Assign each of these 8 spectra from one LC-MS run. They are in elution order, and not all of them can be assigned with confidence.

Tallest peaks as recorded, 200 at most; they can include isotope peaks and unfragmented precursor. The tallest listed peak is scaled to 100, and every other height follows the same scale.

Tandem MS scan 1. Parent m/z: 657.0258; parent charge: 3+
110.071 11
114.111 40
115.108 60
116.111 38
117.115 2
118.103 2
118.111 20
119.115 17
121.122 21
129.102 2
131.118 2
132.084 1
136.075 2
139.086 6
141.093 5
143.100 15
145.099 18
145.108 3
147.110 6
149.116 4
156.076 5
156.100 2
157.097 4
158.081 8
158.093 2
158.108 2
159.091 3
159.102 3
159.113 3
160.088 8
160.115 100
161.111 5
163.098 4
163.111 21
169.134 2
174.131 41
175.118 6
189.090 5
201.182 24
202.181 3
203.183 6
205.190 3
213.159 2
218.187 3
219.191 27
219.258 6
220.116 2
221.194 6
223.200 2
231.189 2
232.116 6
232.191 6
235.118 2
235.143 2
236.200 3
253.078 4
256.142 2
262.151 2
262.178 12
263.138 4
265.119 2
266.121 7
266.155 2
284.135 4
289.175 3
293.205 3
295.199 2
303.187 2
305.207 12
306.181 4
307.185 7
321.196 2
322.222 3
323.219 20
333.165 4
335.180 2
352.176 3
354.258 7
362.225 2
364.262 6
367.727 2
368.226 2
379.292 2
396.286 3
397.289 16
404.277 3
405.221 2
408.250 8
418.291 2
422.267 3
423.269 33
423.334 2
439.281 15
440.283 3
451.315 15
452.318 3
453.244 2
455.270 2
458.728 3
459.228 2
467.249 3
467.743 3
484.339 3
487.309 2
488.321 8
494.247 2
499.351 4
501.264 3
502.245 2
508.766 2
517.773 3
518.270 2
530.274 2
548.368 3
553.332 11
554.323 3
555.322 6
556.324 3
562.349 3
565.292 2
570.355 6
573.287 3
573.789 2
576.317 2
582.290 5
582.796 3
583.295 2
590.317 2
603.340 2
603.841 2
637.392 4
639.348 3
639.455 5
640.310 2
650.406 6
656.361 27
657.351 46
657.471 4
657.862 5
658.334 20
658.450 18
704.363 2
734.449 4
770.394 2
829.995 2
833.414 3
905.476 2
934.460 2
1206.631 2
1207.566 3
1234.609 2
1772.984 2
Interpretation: [iTRAQ8plex]-RSGC[Carbamidomethyl]PATEAPWK[iTRAQ8plex] isolated at M+1
P(correct): 0.50
Runners-up: another sequence or form 0.50
Ion assignments:
ion	m/z
reporter ion	114.111
reporter ion	115.108
reporter ion	116.111
reporter ion	117.115
reporter ion	118.103
reporter ion	118.111
reporter ion	119.115
reporter ion	121.122
imm W	159.091
b3^2+	303.187
y3^2+	367.727
y3^2+ isotope	368.226
y1	451.315
y1 isotope	452.318
b6-NH3^2+	458.728
b6-NH3^2+ isotope	459.228
b6^2+	467.249
b7-H2O^2+	508.766
b7^2+	517.773
b7^2+ isotope	518.270
b8-H2O^2+	573.287
b8-H2O^2+ isotope	573.789
b8^2+	582.290
b8^2+ isotope	582.796
b8^2+ 2nd isotope	583.295
y2	637.392
y3	734.449
b9	1234.609

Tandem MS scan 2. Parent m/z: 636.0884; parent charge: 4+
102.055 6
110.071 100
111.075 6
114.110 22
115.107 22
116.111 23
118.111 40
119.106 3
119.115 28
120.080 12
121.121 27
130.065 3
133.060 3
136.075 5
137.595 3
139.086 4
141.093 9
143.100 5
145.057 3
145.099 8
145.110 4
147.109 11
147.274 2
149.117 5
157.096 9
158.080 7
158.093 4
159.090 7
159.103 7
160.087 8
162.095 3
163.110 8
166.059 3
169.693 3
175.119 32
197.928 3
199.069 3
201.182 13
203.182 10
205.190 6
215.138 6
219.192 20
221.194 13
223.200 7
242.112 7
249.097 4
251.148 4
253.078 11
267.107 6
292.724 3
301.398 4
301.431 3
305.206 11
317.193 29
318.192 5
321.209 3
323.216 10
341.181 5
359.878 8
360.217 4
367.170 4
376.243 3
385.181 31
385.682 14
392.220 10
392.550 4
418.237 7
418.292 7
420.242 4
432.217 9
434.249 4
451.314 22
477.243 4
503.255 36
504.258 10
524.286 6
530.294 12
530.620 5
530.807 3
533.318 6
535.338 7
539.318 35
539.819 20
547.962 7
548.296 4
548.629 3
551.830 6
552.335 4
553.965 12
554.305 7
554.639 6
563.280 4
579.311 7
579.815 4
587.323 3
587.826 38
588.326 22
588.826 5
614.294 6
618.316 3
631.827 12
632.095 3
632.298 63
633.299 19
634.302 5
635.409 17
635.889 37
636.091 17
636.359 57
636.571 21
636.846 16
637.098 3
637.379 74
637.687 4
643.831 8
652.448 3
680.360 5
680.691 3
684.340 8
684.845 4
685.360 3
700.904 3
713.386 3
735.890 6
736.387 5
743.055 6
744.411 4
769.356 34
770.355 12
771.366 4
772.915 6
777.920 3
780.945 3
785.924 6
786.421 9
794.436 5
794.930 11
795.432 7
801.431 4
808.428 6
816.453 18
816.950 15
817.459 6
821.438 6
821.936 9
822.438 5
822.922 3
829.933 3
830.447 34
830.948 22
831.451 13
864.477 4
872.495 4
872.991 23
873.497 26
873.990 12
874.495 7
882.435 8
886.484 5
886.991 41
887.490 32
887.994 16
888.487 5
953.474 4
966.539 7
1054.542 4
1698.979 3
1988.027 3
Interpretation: [iTRAQ8plex]-RLEAERN[Deamidated]ELATALHEADAAR
P(correct): 0.90
Runners-up: none
Matched intensity: 54%
Species: Penaeus vannamei
Order not fixed by the main ion series: R1-N7, E8-L9
Ion assignments:
ion	m/z
imm E	102.055
imm H	110.071
imm H isotope	111.075
reporter ion	114.110
reporter ion	115.107
reporter ion	116.111
reporter ion	118.111
reporter ion	119.106
reporter ion	119.115
reporter ion	121.121
y1-NH3	158.093
y1	175.119
int HE-H2O	249.097
int LH	251.148
int HE	267.107
y3	317.193
y7^2+	385.181
y7^2+ isotope	385.682
b7^3+	392.220
b7^3+ isotope	392.550
y4	432.217
y9^2+	477.243
y5	503.255
y5 isotope	504.258
b11^3+	530.294
b12^3+	553.965
y11^2+	563.280
b7-NH3^2+	579.311
b7-NH3^2+ isotope	579.815
b7^2+	587.826
b7^2+ isotope	588.326
b7^2+ 2nd isotope	588.826
y6-H2O	614.294
precursor-NH3^4+	631.827
y6	632.298
y6 isotope	633.299
y6 2nd isotope	634.302
precursor^4+	636.091
b8-NH3^2+	643.831
b15^3+	680.360
b15^3+ isotope	680.691
y13^2+	684.340
y13^2+ isotope	684.845
b10-NH3^2+	735.890
b10-NH3^2+ isotope	736.387
b10^2+	744.411
y7	769.356
y7 isotope	770.355
b11-H2O^2+	785.924
b11-NH3^2+	786.421
b11^2+	794.930
b11^2+ isotope	795.432
b12-H2O^2+	821.438
b12-NH3^2+	821.936
b12-NH3^2+ isotope	822.438
b12^2+	830.447
b12^2+ isotope	830.948
b12^2+ 2nd isotope	831.451
y8	882.435
b5-NH3	886.484
b13^2+	886.991
b13^2+ isotope	887.490
b13^2+ 2nd isotope	887.994
y9	953.474
y10	1054.542

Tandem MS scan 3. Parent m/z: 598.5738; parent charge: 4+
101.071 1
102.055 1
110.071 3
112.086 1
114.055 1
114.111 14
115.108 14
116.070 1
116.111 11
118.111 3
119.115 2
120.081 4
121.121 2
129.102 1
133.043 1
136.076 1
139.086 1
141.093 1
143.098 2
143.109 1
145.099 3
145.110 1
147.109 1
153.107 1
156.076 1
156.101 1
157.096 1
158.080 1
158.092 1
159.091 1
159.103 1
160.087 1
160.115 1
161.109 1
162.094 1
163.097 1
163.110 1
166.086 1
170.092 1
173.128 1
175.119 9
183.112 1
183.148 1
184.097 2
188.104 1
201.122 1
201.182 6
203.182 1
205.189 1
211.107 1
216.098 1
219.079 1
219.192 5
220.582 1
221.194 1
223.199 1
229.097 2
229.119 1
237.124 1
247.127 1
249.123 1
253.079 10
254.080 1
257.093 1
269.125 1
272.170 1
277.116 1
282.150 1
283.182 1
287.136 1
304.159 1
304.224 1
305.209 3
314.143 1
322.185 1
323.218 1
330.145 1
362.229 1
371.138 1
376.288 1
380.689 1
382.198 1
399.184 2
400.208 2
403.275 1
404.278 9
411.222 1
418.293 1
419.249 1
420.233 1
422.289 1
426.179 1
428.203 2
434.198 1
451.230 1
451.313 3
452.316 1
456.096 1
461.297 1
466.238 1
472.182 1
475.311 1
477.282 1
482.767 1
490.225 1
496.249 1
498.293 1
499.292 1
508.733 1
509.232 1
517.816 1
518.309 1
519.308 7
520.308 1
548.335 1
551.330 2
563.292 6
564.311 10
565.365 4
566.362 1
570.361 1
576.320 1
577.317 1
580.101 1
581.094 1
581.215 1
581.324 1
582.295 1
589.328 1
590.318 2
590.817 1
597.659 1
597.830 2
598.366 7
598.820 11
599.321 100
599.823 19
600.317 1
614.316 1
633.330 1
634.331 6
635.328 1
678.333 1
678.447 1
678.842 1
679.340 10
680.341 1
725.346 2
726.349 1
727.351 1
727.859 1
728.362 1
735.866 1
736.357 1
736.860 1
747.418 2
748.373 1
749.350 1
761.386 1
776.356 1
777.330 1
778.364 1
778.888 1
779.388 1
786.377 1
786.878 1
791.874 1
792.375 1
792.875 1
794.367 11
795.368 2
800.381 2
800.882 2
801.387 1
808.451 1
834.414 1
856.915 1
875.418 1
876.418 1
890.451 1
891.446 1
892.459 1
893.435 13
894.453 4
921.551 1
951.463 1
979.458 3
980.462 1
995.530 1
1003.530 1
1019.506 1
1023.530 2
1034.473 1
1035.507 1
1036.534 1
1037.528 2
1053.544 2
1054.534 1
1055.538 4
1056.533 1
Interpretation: [iTRAQ8plex]-NINDEISHQDEIINK[iTRAQ8plex] isolated at M+1
P(correct): 0.70
Runners-up: another sequence or form 0.30
Ion assignments:
ion	m/z
imm Q	101.071
imm E	102.055
imm H	110.071
reporter ion	114.111
reporter ion	115.108
reporter ion	116.111
reporter ion	118.111
reporter ion	119.115
reporter ion	121.121
y2^2+	283.182
b1	419.249
y1	451.313
y1 isotope	452.316
y6^2+	518.309
y2-NH3	548.335
y2	565.365
y12^3+	582.295
b8^2+	614.316
b9^2+	678.333
y3	678.447
b10^2+	735.866
b11-NH3^2+	791.874
b11-NH3^2+ isotope	792.375
b11-NH3^2+ 2nd isotope	792.875
b11^2+	800.381
b11^2+ isotope	800.882
b11^2+ 2nd isotope	801.387
b12^2+	856.915
b5	890.451
b6	1003.530

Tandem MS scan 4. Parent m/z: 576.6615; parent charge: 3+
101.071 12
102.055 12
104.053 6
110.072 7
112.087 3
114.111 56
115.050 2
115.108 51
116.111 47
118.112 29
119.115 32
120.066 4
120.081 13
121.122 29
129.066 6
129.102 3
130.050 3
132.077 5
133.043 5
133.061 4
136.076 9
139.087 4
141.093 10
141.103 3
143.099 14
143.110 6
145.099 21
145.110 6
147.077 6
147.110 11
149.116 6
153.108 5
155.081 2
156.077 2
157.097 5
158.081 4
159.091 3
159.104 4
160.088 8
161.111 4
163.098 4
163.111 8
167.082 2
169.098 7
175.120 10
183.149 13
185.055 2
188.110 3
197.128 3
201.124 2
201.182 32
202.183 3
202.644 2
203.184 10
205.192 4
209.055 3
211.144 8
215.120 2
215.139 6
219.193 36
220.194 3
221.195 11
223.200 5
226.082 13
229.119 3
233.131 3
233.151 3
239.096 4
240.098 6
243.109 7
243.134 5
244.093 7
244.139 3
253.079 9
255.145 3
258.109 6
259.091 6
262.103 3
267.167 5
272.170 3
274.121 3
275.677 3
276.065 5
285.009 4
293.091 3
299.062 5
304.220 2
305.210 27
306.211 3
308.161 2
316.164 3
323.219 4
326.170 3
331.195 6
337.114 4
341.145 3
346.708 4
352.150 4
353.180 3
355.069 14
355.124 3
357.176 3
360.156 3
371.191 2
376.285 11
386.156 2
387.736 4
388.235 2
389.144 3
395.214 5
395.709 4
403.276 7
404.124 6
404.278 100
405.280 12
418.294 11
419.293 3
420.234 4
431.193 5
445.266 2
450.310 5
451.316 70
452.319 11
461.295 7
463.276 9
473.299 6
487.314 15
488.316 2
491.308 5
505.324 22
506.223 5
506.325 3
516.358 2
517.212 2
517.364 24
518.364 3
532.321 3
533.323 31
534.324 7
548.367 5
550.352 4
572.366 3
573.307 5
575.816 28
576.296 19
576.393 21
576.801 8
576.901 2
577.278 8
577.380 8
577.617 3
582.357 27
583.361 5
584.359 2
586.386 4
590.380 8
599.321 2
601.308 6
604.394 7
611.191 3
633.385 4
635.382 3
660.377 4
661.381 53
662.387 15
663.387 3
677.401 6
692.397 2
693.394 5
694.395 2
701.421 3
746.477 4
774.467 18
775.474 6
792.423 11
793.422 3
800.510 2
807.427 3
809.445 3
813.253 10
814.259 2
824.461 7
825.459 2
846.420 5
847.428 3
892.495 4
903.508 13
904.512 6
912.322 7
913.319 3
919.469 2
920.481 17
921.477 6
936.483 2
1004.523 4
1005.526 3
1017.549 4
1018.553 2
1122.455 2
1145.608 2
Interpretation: [iTRAQ8plex]-VEQLENQMK[iTRAQ8plex] isolated at M+1
P(correct): 0.99
Runners-up: none
Matched intensity: 45%
Species: Penaeus vannamei
Order not fixed by the main ion series: none
Ion assignments:
ion	m/z
imm Q	101.071
imm E	102.055
imm M	104.053
reporter ion	114.111
reporter ion	115.108
reporter ion	116.111
reporter ion	118.112
reporter ion	119.115
reporter ion	121.122
tag ion	305.210
tag ion isotope	306.211
int EQL-H2O	353.180
int LEN	357.176
int EQL	371.191
a1	376.285
b1	404.278
b1 isotope	405.280
y1	451.316
y1 isotope	452.319
a2	505.324
a2 isotope	506.325
b2	533.323
b2 isotope	534.324
y2	582.357
y2 isotope	583.361
y2 2nd isotope	584.359
a3	633.385
b3	661.381
b3 isotope	662.387
b3 2nd isotope	663.387
y3-NH3	693.394
y3-NH3 isotope	694.395
b4	774.467
b4 isotope	775.474
y4-NH3	807.427
y4	824.461
y4 isotope	825.459
b5	903.508
b5 isotope	904.512
y5-NH3	936.483
b6	1017.549
b6 isotope	1018.553
b7	1145.608

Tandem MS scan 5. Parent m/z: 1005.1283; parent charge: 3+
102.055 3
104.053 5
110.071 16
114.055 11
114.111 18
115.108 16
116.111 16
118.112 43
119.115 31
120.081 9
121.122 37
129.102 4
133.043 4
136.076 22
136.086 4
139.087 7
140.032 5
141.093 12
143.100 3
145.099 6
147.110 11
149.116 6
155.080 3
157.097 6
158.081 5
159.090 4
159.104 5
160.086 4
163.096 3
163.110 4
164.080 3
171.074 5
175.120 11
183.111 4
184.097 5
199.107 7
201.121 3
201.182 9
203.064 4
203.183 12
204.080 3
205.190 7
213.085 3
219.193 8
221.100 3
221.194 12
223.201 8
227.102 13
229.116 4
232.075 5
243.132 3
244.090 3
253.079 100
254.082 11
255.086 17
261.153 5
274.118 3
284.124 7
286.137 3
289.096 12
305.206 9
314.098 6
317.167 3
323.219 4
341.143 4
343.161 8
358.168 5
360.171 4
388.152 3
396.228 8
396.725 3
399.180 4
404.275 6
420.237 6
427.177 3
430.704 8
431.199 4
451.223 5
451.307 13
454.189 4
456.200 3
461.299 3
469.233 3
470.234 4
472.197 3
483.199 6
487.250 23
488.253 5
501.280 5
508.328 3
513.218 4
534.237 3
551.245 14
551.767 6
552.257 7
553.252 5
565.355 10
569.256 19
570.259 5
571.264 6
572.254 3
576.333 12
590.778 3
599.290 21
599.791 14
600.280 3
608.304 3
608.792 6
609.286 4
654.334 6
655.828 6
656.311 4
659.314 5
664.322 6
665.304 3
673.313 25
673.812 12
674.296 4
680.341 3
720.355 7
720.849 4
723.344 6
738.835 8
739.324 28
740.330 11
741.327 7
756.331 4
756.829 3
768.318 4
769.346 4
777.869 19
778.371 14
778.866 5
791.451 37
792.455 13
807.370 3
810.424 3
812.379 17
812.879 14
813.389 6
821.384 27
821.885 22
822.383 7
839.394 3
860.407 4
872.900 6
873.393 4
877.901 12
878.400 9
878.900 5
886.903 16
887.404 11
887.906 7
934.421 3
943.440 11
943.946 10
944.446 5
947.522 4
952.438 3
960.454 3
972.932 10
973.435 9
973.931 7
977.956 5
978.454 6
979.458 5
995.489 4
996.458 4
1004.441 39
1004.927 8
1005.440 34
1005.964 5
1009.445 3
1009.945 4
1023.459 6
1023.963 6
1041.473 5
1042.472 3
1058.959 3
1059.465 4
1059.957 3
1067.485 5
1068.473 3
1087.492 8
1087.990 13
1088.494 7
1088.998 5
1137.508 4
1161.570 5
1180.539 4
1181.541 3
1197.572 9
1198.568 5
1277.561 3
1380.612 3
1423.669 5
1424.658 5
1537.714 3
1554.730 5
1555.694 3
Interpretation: [iTRAQ8plex]-STDDHLENEMIFDSNFETLSHAR isolated at M+1
P(correct): 0.45
Runners-up: [iTRAQ8plex]-STDDHLEN[Deamidated]EMIFDSNFETLSHAR 0.05; another sequence or form 0.50
Ion assignments (top candidate):
ion	m/z
imm E	102.055
imm M	104.053
imm H	110.071
reporter ion	114.111
reporter ion	115.108
reporter ion	116.111
reporter ion	118.112
reporter ion	119.115
reporter ion	121.122
y1	175.120
b5^2+	430.704
b6^2+	487.250
b7^2+	551.767
b8-NH3^2+	600.280
b8^2+	608.792
b9^2+	673.313
b9^2+ isotope	673.812
b4	723.344
b10^2+	738.835
b5	860.407
y10	1161.570
y12	1423.669

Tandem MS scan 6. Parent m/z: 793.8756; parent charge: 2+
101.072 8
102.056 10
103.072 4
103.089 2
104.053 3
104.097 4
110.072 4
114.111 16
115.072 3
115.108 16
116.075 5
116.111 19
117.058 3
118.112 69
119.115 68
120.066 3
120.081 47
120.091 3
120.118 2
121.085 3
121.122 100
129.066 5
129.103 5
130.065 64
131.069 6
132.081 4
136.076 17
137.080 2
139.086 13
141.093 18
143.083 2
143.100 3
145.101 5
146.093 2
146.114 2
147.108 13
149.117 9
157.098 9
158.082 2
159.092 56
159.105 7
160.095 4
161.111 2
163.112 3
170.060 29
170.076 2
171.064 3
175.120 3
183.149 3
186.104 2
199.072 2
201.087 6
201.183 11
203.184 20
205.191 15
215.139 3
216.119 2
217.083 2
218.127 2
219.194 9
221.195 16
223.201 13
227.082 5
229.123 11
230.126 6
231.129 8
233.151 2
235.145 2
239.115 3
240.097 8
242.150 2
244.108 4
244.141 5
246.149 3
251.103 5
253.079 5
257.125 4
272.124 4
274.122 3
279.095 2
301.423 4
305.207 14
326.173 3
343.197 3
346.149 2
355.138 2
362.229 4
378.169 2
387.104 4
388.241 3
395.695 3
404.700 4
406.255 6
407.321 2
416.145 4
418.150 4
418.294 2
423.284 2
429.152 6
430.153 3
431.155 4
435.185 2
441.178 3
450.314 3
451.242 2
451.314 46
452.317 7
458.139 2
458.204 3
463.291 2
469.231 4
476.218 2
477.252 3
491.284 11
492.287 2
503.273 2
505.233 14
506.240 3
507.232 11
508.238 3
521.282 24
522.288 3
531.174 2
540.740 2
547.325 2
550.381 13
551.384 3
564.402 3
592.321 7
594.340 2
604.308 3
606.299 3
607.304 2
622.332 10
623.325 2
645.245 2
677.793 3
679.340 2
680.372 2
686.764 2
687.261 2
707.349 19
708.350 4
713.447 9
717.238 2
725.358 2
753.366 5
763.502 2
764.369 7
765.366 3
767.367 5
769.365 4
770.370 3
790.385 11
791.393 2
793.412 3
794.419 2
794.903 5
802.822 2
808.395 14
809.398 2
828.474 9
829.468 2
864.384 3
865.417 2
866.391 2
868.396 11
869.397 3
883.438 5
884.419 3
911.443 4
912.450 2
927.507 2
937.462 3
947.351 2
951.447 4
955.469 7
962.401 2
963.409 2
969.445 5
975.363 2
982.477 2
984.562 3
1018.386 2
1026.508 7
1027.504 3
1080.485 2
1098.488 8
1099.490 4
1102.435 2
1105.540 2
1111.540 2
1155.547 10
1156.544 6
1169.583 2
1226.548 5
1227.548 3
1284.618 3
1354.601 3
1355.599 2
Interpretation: [iTRAQ8plex]-WMMDTEQQLT
P(correct): 0.85
Runners-up: another sequence or form 0.15
Matched intensity: 32%
Species: Penaeus vannamei
Order not fixed by the main ion series: L9-T10
Ion assignments:
ion	m/z
imm Q	101.072
y1-H2O	102.056
imm M	104.053
reporter ion	114.111
reporter ion	115.108
reporter ion	116.111
reporter ion	118.112
reporter ion	119.115
reporter ion	120.118
reporter ion	121.122
imm W	159.092
imm W isotope	160.095
y2-H2O	215.139
y2	233.151
y3-H2O	343.197
a1	463.291
b1	491.284
b1 isotope	492.287
a2	594.340
b2	622.332
b3	753.366
b4	868.396
b4 isotope	869.397
b5-H2O	951.447
b5	969.445
b6-H2O	1080.485
b6	1098.488
b6 isotope	1099.490
b7	1226.548
b7 isotope	1227.548
b8	1354.601
b8 isotope	1355.599

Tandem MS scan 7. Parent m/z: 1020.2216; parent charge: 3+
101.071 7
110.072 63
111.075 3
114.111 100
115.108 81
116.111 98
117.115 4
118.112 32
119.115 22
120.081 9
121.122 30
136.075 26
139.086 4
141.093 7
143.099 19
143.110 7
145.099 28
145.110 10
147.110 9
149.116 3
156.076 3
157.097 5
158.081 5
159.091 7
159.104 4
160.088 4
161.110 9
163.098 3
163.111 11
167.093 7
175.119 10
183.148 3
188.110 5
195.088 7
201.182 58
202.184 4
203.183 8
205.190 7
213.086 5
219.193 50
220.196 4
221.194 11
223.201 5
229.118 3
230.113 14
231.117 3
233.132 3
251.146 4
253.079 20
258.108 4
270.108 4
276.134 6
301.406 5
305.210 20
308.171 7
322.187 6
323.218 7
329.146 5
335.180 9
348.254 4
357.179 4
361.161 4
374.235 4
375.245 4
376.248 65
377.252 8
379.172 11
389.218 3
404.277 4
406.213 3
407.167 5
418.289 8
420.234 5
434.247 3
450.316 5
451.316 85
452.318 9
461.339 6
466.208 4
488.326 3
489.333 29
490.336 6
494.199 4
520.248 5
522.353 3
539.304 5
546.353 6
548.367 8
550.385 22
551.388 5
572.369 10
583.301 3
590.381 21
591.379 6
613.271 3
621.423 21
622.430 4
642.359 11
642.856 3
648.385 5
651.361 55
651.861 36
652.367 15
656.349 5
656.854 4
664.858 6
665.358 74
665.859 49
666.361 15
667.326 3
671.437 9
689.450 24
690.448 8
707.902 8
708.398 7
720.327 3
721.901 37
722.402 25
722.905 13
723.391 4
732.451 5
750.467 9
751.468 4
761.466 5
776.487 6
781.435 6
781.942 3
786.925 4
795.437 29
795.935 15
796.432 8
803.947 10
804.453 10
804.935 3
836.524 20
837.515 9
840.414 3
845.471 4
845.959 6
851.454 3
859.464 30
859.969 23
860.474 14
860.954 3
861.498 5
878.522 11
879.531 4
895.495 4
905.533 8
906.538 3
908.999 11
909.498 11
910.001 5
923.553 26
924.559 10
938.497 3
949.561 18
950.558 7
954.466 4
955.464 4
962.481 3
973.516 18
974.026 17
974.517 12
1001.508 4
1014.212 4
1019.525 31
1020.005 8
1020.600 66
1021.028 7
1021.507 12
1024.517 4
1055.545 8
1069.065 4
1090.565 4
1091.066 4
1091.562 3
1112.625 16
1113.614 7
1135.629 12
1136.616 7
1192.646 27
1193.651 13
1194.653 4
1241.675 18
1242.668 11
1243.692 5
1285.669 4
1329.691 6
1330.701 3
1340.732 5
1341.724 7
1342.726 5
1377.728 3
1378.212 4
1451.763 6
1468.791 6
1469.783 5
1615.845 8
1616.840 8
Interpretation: [iTRAQ8plex]-AITVFSPDGHLFQVEYAQEAVK[iTRAQ8plex] isolated at M+1
P(correct): 0.99
Runners-up: none
Matched intensity: 64%
Order not fixed by the main ion series: P7-D8
Ion assignments:
ion	m/z
imm Q	101.071
imm H	110.072
imm H isotope	111.075
reporter ion	114.111
reporter ion	115.108
reporter ion	116.111
reporter ion	117.115
reporter ion	118.112
reporter ion	119.115
reporter ion	121.122
imm Y	136.075
int GH-CO	167.093
int GH	195.088
int PD	213.086
int VE	229.118
int QE-CO	230.113
int QE-CO isotope	231.117
int QE	258.108
int PDG	270.108
int FQ	276.134
tag ion	305.210
int GHL	308.171
int AQE	329.146
a1	348.254
int QVE	357.179
b1	376.248
b1 isotope	377.252
int LFQ	389.218
int PDGH	407.167
y1	451.316
y1 isotope	452.318
a2	461.339
b2	489.333
b2 isotope	490.336
int PDGHL	520.248
y2	550.385
y2 isotope	551.388
b3-H2O	572.369
b3	590.381
b3 isotope	591.379
y3	621.423
y3 isotope	622.430
b10-H2O^2+	656.349
b10-H2O^2+ isotope	656.854
b10^2+	665.358
b10^2+ isotope	665.859
b10^2+ 2nd isotope	666.361
b4-H2O	671.437
b4	689.450
b4 isotope	690.448
b11^2+	721.901
b11^2+ isotope	722.402
b11^2+ 2nd isotope	722.905
y4-H2O	732.451
y4	750.467
y4 isotope	751.468
b12^2+	795.437
b12^2+ isotope	795.935
b12^2+ 2nd isotope	796.432
b5	836.524
b13^2+	859.464
b13^2+ isotope	859.969
b13^2+ 2nd isotope	860.474
y5-NH3	861.498
y5	878.522
y5 isotope	879.531
b6-H2O	905.533
b6-H2O isotope	906.538
b14^2+	908.999
b14^2+ isotope	909.498
b14^2+ 2nd isotope	910.001
b6	923.553
b6 isotope	924.559
y6	949.561
y6 isotope	950.558
b15^2+	973.516
b15^2+ isotope	974.026
precursor-NH3^3+	1014.212
b17^2+	1090.565
b17^2+ isotope	1091.066
b17^2+ 2nd isotope	1091.562
y7	1112.625
b8	1135.629
b9	1192.646
b9 isotope	1193.651
b9 2nd isotope	1194.653
y8	1241.675
y8 isotope	1242.668
y9	1340.732
y9 isotope	1341.724
y9 2nd isotope	1342.726
y10-NH3	1451.763
y10	1468.791
y10 isotope	1469.783
y11	1615.845
y11 isotope	1616.840

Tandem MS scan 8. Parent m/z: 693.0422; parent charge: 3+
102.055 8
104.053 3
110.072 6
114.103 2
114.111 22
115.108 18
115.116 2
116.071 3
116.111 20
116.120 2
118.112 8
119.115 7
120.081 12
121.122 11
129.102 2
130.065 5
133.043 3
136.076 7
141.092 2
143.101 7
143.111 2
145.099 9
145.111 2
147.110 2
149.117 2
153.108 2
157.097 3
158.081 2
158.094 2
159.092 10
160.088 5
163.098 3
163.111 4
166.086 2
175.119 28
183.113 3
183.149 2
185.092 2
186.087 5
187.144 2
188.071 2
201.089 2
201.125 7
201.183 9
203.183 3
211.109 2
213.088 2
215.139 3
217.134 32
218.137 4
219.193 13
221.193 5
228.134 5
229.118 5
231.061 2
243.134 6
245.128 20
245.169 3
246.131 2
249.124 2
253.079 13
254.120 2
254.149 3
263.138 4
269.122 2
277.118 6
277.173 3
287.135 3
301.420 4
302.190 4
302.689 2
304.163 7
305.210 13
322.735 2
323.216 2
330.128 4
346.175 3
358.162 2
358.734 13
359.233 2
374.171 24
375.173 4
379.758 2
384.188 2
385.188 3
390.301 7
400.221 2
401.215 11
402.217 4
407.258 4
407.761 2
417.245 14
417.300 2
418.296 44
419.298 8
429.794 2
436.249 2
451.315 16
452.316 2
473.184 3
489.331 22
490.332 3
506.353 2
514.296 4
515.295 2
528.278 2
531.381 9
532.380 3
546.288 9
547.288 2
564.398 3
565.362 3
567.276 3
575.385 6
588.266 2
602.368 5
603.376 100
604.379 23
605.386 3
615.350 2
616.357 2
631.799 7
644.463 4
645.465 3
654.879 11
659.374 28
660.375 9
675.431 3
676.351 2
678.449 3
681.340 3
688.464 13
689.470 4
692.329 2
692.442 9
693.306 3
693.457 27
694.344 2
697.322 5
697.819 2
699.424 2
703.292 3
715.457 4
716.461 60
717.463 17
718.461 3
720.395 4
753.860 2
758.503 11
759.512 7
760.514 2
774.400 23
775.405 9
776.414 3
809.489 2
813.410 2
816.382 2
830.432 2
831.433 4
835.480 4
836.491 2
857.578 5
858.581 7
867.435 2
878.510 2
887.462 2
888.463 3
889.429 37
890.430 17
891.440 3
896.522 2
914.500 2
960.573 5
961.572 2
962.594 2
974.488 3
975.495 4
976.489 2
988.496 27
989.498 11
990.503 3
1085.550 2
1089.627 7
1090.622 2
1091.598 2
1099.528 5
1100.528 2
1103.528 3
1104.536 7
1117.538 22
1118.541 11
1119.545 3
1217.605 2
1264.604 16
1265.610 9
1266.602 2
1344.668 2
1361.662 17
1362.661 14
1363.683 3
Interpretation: [iTRAQ8plex]-IANLPFEVDDLEIER
P(correct): 0.99
Runners-up: none
Matched intensity: 65%
Species: Penaeus vannamei
Order not fixed by the main ion series: none
Ion assignments:
ion	m/z
imm E	102.055
reporter ion	114.103
reporter ion	114.111
reporter ion	115.108
reporter ion	115.116
reporter ion	116.111
reporter ion	116.120
reporter ion	118.112
reporter ion	119.115
reporter ion	121.122
y1-NH3	158.094
y1	175.119
int AN	186.087
int EV-CO	201.125
int EV-H2O	211.109
int LE-CO	215.139
int PF-CO	217.134
int PF-CO isotope	218.137
int NL	228.134
int EV	229.118
int DD	231.061
int LE	243.134
int PF	245.128
int PF isotope	246.131
int FE-CO	249.124
int FE	277.118
y2-NH3	287.135
y2	304.163
int VDD	330.128
int DLE	358.162
int PFE	374.171
int PFE isotope	375.173
a1	390.301
y3-NH3	400.221
y3	417.245
b1	418.296
b1 isotope	419.298
b2	489.331
b2 isotope	490.332
y4-H2O	528.278
y4	546.288
y4 isotope	547.288
a3	575.385
int PFEVD	588.266
b3	603.376
b3 isotope	604.379
b3 2nd isotope	605.386
y5	659.374
y5 isotope	660.375
y11^2+	681.340
a4	688.464
a4 isotope	689.470
int PFEVDD	703.292
b4	716.461
b4 isotope	717.463
b4 2nd isotope	718.461
y6	774.400
y6 isotope	775.405
y6 2nd isotope	776.414
y7	889.429
y7 isotope	890.430
y7 2nd isotope	891.440
b6	960.573
b6 isotope	961.572
y8	988.496
y8 isotope	989.498
y8 2nd isotope	990.503
b7	1089.627
b7 isotope	1090.622
y9-H2O	1099.528
y9-H2O isotope	1100.528
y9	1117.538
y9 isotope	1118.541
y9 2nd isotope	1119.545
y10	1264.604
y10 isotope	1265.610
y10 2nd isotope	1266.602
y11	1361.662
y11 isotope	1362.661

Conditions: Sampled organism(s): Penaeus vannamei. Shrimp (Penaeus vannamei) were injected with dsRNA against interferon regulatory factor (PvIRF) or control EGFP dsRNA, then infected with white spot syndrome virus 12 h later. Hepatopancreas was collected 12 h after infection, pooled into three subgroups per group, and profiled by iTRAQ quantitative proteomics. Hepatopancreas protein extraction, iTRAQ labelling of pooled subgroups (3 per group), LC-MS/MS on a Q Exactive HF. Recorded for this sample: material: hepatopancreas; treatment: white spot syndrome virus infection; time: 12 h post infection. Proteolytic enzyme: trypsin. Mass spectrometer: Q Exactive HF.